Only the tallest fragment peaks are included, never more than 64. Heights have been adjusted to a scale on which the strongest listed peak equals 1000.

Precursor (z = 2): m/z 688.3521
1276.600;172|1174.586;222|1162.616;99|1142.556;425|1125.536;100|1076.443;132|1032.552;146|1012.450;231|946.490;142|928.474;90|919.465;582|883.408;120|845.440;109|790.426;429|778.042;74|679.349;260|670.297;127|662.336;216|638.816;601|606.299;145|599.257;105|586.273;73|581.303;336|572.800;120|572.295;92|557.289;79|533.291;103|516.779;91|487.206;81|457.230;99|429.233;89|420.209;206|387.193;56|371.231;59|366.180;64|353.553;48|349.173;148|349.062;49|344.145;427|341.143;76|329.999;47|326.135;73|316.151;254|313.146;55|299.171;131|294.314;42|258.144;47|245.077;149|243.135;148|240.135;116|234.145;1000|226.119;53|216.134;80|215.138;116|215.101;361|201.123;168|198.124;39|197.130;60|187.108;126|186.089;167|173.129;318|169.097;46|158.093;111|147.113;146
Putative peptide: VDELEKEIADSK, 0.99
Modified residues: none; Formula: C58H98N14O24; Mass error: +1.3 ppm; Backbone bonds with an ion: 11 of 11; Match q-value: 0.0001; Precursor neutral mass: 1374.690 Da; Stretches of unproven order: none
Fragment assignments:
147.113,y1
187.108,a2
215.101,b2
215.138,internal EL-CO
216.134,y2-H2O
234.145,y2
240.135,internal EK-H2O
243.135,internal EL
245.077,internal DE
258.144,internal EK
316.151,a3
326.135,b3-H2O
344.145,b3
349.173,y3
371.231,internal LEK
420.209,y4
429.233,a4
457.230,b4
487.206,internal DELE
516.779,y9(2+)
533.291,y5
572.295,y10-H2O(2+)
572.800,y10-H2O(2+) isotope
581.303,y10(2+)
586.273,b5
606.299,b11-H2O(2+)
638.816,y11(2+)
662.336,y6
679.349,parent-H2O(2+)
790.426,y7
919.465,y8
1032.552,y9
1125.536,b10-NH3
1142.556,b10

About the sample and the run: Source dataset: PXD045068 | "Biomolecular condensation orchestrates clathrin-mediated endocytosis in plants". organism=Arabidopsis thaliana. PSB-D Arabidopsis cell suspension cultures expressing AtEH1-linker-TurboID; biotinylated proteins streptavidin-enriched and digested; LC-MS/MS on Q Exactive; Mascot search; enrichment scored against unrelated-bait TurboID datasets. Recorded for this sample: strain: PSB-D; material: cell suspension culture. Digest: trypsin. MS instrument: Q Exactive.